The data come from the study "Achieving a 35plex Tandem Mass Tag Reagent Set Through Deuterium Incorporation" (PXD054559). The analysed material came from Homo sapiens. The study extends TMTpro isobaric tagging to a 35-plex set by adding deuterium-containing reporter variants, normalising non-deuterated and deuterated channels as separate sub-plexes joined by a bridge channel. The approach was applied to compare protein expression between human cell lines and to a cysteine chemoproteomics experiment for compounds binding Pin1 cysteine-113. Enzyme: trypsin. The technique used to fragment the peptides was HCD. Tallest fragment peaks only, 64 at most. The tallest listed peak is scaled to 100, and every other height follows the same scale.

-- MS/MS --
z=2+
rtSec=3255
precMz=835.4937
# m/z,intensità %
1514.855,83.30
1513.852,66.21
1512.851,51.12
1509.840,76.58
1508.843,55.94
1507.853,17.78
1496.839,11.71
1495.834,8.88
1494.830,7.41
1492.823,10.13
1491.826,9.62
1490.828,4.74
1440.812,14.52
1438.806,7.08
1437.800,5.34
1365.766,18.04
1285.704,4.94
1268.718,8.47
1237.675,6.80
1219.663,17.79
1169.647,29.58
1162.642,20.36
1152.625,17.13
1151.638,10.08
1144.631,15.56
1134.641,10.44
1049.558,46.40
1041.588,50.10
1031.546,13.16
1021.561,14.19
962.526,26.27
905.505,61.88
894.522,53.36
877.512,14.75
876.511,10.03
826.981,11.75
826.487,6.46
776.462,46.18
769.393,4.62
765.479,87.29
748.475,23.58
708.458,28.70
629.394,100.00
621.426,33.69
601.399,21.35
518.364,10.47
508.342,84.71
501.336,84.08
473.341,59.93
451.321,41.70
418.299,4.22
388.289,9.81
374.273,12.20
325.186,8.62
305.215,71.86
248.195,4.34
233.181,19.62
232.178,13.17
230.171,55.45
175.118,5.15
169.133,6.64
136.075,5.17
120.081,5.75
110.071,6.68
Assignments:
  451.321 y1
  508.342 y2
  621.426 y3
  708.458 y4
  765.479 y5
  894.522 y6
  1041.588 y7
  1169.647 y8
  1268.718 y9
  501.336 b2
  629.394 b3
  776.462 b4
  905.505 b5
  962.526 b6
  1049.558 b7
  1162.642 b8
  1219.663 b9
  876.511 y6-H2O
  1151.638 y8-H2O
  1152.625 y8-NH3
  1031.546 b7-H2O
  1144.631 b8-H2O
  374.273 a1
  473.341 a2
  601.399 a3
  877.512 a5
  1021.561 a7
  1134.641 a8
  826.487 prec-H2O^2
  826.981 prec-NH3^2
  120.081 immonium F
  305.215 intact tag
Top hit: (tmtpro)-PVQFEGSLGK(tmtpro) [high]
Elemental formula: C64[13C]14H126N14[15N]4O21 | Calculated mass: 1668.9696 Da | Error: +1.9 ppm | Intensity explained: 64% | Bond coverage: 9 of 9 | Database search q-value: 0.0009 | Organism: Homo sapiens